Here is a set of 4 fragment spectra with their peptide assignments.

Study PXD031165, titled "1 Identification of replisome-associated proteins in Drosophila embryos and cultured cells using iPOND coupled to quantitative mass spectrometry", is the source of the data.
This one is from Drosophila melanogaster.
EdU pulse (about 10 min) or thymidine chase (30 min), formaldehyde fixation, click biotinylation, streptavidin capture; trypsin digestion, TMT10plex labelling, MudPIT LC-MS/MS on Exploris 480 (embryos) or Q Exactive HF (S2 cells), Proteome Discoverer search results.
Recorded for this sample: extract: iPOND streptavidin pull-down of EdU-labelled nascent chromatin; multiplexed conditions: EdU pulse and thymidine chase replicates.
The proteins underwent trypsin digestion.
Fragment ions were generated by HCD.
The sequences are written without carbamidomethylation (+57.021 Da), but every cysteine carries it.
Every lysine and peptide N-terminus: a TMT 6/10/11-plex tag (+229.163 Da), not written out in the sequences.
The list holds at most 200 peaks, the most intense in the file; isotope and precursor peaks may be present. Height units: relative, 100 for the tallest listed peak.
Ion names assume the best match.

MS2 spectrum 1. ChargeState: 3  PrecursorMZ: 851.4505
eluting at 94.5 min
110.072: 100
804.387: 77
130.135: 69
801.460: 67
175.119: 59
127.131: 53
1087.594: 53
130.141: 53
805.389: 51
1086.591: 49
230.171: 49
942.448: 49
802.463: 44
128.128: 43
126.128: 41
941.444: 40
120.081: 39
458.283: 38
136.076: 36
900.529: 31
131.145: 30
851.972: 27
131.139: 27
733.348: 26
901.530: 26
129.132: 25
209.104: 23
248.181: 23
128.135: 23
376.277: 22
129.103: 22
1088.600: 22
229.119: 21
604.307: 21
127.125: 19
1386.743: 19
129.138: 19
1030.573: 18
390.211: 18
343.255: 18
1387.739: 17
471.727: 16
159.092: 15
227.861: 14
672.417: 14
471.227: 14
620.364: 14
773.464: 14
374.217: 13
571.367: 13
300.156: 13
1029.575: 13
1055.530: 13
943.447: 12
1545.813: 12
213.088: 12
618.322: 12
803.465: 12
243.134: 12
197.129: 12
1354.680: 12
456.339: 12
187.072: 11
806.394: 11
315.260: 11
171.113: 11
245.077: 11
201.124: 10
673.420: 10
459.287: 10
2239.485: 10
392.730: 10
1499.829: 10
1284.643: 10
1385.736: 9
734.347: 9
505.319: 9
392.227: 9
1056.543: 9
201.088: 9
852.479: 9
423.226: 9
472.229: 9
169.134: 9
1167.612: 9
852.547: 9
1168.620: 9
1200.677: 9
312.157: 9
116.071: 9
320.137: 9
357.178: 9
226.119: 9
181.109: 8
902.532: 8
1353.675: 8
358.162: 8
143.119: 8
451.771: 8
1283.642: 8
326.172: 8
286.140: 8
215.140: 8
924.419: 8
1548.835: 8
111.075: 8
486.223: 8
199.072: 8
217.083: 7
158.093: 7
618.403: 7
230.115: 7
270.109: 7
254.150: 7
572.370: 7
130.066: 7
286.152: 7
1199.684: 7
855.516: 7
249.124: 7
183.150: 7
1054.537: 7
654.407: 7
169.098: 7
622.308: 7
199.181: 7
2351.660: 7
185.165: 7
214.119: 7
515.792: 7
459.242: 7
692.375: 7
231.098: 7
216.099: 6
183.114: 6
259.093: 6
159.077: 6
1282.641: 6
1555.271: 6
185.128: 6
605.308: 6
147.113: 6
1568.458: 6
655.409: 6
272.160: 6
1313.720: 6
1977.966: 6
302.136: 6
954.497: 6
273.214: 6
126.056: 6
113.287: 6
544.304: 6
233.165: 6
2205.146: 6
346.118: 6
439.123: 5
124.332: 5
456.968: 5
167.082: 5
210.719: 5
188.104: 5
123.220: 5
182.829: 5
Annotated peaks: 175.12 y1 +R | 374.22 y3 +AQ | 604.31 y5 +TE | 733.35 y6 +E | 804.39 y7 +A | 941.44 y8 +H | 471.23 y8^2+ | 1054.54 y9 +I | 1167.61 y10 +L | 1282.64 y11 +D | 1353.68 y12 +A | 343.26 b1 +L | 458.28 b2 +D | 571.37 b3 +L | 672.42 b4 +T | 801.46 b5 +E | 900.53 b6 +V | 1029.58 b7 +E | 1086.59 b8 +G | 1199.68 b9 +L | 1385.74 b11 +AD | 158.09 y1-17 | 286.15 y2-17 | 924.42 y8-17 | 654.41 b4-18 | 315.26 a1 | 773.46 a5 | 143.12 int. GL-28 | 159.08 int. EG-28 | 171.11 int. GL | 181.11 int. HA-28 | 185.13 int. LA | 187.07 int. EG | 197.13 int. LT-18 | 201.09 int. AE | 201.12 int. DL-28 | 209.10 int. HA | 213.09 int. TE-18 | 215.14 int. LT | 229.12 int. DL | 231.10 int. TE | 286.14 int. VEG | 300.16 int. EGL | 302.14 int. AET | 357.18 int. GLAD | 358.16 int. EVE | 110.07 imm(H) | 230.17 whole tag | 126.13 reporter | 127.13 reporter | 127.13 reporter | 128.13 reporter | 128.14 reporter | 129.13 reporter | 129.14 reporter | 130.14 reporter | 130.14 reporter | 131.14 reporter | 131.15 reporter | 111.08 imm(H) iso1 | 459.29 b2 iso1 | 471.73 y8^2+ iso1 | 472.23 y8^2+ iso2 | 572.37 b3 iso1 | 605.31 y5 iso1 | 655.41 b4-18 iso1 | 673.42 b4 iso1 | 734.35 y6 iso1 | 802.46 b5 iso1 | 803.47 b5 iso2 | 805.39 y7 iso1 | 806.39 y7 iso2 | 901.53 b6 iso1 | 902.53 b6 iso2 | 1087.59 b8 iso1 | 1088.60 b8 iso2 | 1168.62 y10 iso1 | 1200.68 b9 iso1 | 1283.64 y11 iso1 | 1284.64 y11 iso2 | 1354.68 y12 iso1
Top candidate: LDLTEVEGLADLIHAETEAQR
Reliability: firm, 99%
Could also be: n/a

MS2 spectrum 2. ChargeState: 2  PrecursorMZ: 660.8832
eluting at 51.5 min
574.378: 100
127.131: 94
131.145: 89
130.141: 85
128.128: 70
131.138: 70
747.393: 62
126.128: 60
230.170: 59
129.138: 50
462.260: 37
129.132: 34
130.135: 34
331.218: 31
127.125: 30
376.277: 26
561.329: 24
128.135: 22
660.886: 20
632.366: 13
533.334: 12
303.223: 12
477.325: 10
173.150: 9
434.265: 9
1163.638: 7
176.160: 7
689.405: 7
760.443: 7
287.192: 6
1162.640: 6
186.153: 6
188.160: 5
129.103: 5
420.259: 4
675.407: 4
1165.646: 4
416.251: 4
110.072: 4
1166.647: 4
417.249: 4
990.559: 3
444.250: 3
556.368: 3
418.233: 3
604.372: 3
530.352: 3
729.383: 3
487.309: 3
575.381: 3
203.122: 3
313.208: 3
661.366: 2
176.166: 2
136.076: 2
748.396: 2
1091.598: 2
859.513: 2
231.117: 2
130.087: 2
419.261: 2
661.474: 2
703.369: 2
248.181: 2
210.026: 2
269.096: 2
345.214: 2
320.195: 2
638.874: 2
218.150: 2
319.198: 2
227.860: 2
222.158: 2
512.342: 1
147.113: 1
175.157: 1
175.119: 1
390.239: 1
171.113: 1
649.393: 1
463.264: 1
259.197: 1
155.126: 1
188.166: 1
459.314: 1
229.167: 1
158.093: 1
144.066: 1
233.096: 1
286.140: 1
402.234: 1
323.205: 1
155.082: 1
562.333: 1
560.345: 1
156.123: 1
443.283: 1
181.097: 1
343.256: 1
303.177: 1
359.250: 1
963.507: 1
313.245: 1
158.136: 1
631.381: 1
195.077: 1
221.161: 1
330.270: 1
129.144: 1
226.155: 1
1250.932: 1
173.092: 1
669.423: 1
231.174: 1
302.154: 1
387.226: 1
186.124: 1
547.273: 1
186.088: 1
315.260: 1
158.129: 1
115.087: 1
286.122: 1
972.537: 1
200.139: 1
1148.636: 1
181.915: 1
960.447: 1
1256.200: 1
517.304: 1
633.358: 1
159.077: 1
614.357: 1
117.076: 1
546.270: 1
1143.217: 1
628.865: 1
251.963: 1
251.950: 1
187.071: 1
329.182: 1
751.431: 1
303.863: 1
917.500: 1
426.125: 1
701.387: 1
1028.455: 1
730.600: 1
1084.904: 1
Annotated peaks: 376.28 y1 +K | 477.33 y2 +T | 574.38 y3 +P | 689.41 y4 +D | 760.44 y5 +A | 859.51 y6 +V | 990.56 y7 +M | 331.22 b1 +T | 462.26 b2 +M | 561.33 b3 +V | 632.37 b4 +A | 747.39 b5 +D | 359.25 y1-17 | 459.31 y2-18 | 556.37 y3-18 | 972.54 y7-18 | 444.25 b2-18 | 614.36 b4-18 | 729.38 b5-18 | 303.22 a1 | 434.27 a2 | 533.33 a3 | 604.37 a4 | 660.89 parent^2+ | 159.08 int. AD-28 | 171.11 int. VA | 187.07 int. AD | 203.12 int. MV-28 | 231.12 int. MV | 286.14 int. VAD | 302.15 int. MVA | 230.17 whole tag | 126.13 reporter | 127.13 reporter | 127.13 reporter | 128.13 reporter | 128.14 reporter | 129.13 reporter | 129.14 reporter | 129.14 reporter | 130.14 reporter | 130.14 reporter | 131.14 reporter | 131.15 reporter | 231.17 whole tag iso1 | 463.26 b2 iso1 | 562.33 b3 iso1 | 575.38 y3 iso1 | 748.40 b5 iso1
Top candidate: TMVADPTK
Reliability: firm, 99%
Could also be: n/a

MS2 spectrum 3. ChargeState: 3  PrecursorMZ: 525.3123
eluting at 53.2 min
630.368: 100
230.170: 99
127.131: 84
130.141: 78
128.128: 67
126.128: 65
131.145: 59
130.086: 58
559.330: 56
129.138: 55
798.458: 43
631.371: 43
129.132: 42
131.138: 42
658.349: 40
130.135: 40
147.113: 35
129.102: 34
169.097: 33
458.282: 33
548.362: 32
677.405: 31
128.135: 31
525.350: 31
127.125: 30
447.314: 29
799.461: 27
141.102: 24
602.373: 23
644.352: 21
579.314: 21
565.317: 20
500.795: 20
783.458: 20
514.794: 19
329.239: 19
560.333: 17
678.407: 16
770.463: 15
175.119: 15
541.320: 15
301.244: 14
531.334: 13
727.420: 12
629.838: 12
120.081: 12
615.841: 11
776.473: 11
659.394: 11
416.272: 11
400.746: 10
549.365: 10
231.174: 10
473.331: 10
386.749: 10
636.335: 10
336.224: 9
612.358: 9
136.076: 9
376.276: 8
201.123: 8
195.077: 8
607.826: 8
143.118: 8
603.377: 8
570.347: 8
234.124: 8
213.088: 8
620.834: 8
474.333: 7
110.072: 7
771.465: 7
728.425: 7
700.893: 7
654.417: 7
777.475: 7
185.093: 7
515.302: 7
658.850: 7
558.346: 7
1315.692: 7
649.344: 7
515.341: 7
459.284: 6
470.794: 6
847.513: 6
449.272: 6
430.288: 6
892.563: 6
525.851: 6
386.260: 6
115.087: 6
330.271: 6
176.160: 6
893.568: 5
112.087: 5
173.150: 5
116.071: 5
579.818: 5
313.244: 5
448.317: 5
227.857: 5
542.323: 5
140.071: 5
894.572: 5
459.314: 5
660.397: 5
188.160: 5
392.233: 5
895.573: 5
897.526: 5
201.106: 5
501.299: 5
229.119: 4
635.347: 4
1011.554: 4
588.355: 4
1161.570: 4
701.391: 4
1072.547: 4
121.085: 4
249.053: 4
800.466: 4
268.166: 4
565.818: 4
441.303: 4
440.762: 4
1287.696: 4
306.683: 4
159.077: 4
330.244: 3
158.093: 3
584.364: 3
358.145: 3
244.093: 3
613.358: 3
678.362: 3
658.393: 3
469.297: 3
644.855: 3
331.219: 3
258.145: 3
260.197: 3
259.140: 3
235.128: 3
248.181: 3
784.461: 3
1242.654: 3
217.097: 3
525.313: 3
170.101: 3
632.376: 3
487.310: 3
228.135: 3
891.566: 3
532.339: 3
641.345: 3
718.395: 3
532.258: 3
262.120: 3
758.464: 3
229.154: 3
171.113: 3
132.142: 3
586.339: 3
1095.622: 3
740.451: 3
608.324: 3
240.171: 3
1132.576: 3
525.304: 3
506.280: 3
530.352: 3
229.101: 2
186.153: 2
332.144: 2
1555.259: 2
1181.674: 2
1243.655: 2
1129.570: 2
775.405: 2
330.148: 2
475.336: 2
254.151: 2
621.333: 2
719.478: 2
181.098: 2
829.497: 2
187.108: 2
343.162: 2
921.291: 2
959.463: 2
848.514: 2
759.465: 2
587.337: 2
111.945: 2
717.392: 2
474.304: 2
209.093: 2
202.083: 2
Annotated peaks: 447.31 y2 +KA | 548.36 y3 +T | 677.41 y4 +E | 776.47 y5 +V | 847.51 y6 +A | 329.24 b1 +V | 458.28 b2 +E | 559.33 b3 +T | 630.37 b4 +A | 727.42 b5 +P | 798.46 b6 +A | 897.53 b7 +V | 530.35 y3-18 | 659.39 y4-18 | 758.46 y5-18 | 829.50 y6-18 | 541.32 b3-18 | 612.36 b4-18 | 301.24 a1 | 430.29 a2 | 531.33 a3 | 602.37 a4 | 770.46 a6 | 525.31 parent^3+ | 268.17 int. PAV | 570.35 int. ETK-18 | 588.36 int. ETK | 230.17 whole tag | 126.13 reporter | 127.13 reporter | 127.13 reporter | 128.13 reporter | 128.14 reporter | 129.13 reporter | 129.14 reporter | 130.14 reporter | 130.14 reporter | 131.14 reporter | 131.15 reporter | 132.14 reporter iso1 | 231.17 whole tag iso1 | 330.24 b1 iso1 | 448.32 y2 iso1 | 459.28 b2 iso1 | 532.34 a3 iso1 | 542.32 b3-18 iso1 | 549.37 y3 iso1 | 560.33 b3 iso1 | 603.38 a4 iso1 | 613.36 b4-18 iso1 | 631.37 b4 iso1 | 632.38 b4 iso2 | 660.40 y4-18 iso1 | 678.41 y4 iso1 | 728.43 b5 iso1 | 759.47 y5-18 iso1 | 771.47 a6 iso1 | 777.48 y5 iso1 | 799.46 b6 iso1 | 800.47 b6 iso2 | 848.51 y6 iso1
Top candidate: VETAPAVETKA
Reliability: firm, 99%
Could also be: n/a

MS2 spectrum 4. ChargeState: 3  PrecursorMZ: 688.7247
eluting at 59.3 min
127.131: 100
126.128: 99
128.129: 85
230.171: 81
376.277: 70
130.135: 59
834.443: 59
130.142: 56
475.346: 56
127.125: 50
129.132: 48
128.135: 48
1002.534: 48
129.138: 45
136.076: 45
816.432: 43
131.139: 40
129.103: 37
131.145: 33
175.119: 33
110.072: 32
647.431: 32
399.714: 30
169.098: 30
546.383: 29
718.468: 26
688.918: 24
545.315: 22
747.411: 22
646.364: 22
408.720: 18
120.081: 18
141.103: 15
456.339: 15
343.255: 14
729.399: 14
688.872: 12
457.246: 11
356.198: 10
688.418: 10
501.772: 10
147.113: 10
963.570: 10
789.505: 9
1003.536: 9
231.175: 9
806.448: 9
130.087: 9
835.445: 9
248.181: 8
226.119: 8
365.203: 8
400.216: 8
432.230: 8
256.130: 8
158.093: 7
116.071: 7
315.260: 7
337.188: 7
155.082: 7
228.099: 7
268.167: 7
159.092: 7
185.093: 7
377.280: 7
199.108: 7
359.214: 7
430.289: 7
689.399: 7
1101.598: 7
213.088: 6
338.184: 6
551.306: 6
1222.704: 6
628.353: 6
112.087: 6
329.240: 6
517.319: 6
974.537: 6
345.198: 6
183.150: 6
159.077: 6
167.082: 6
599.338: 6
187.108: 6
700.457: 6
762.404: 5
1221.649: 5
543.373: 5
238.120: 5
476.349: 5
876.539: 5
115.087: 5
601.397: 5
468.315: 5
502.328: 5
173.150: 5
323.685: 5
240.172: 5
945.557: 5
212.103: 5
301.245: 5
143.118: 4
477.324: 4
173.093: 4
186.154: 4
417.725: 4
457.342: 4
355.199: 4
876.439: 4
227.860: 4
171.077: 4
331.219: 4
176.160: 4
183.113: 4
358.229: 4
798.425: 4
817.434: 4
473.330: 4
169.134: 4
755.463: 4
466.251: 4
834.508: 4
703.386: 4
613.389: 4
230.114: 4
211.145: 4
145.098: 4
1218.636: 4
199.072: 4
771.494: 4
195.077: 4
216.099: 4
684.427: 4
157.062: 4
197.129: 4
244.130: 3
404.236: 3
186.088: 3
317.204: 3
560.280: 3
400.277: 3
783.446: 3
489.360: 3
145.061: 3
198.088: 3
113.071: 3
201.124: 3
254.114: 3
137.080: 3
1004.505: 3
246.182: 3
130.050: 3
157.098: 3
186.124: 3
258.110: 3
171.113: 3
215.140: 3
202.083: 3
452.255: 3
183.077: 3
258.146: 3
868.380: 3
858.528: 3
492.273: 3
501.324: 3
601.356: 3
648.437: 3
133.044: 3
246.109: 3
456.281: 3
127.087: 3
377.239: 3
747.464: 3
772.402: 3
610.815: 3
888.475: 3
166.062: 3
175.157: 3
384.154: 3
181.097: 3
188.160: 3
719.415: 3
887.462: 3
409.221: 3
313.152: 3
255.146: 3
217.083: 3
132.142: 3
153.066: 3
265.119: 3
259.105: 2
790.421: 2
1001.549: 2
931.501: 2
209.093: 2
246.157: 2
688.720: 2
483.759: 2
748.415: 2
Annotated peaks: 376.28 y1 +K | 475.35 y2 +V | 546.38 y3 +A | 647.43 y4 +T | 718.47 y5 +A | 789.51 y6 +A | 876.54 y7 +S | 963.57 y8 +S | 345.20 b1 +D | 432.23 b2 +S | 545.32 b3 +I | 646.36 b4 +T | 747.41 b5 +T | 834.44 b6 +S | 931.50 b7 +P | 1002.53 b8 +A | 1101.60 b9 +V | 700.46 y5-18 | 771.49 y6-18 | 858.53 y7-18 | 945.56 y8-18 | 628.35 b4-18 | 729.40 b5-18 | 816.43 b6-18 | 317.20 a1 | 404.24 a2 | 517.32 a3 | 719.42 a5 | 806.45 a6 | 974.54 a8 | 141.10 int. PA-28 | 143.12 int. AV-28 | 145.10 int. AT-28 | 155.08 int. AT-18 | 157.10 int. SP-28 | 159.08 int. SA | 167.08 int. SP-18 | 169.10 int. PA | 171.11 int. AV | 173.09 int. AT | 183.11 int. SI-18 | 185.09 int. SP | 187.11 int. VS | 197.13 int. IT-18 | 201.12 int. SI | 212.10 int. SAA-18 | 215.14 int. IT | 226.12 int. AAT-18 | 228.10 int. SSA-18 | 230.11 int. SAA | 238.12 int. SPA-18 | 244.13 int. AAT | 246.11 int. SSA | 256.13 int. SPA | 258.15 int. AVS | 268.17 int. PAV | 355.20 int. SPAV | 230.17 whole tag | 126.13 reporter | 127.13 reporter | 127.13 reporter | 128.13 reporter | 128.14 reporter | 129.13 reporter | 129.14 reporter | 130.14 reporter | 130.14 reporter | 131.14 reporter | 131.15 reporter | 132.14 reporter iso1 | 231.18 whole tag iso1 | 377.28 y1 iso1 | 476.35 y2 iso1 | 648.44 y4 iso1 | 748.42 b5 iso1 | 817.43 b6-18 iso1 | 835.45 b6 iso1 | 1003.54 b8 iso1
Top candidate: DSITTSPAVSSAATAVK
Reliability: firm, 99%
Could also be: n/a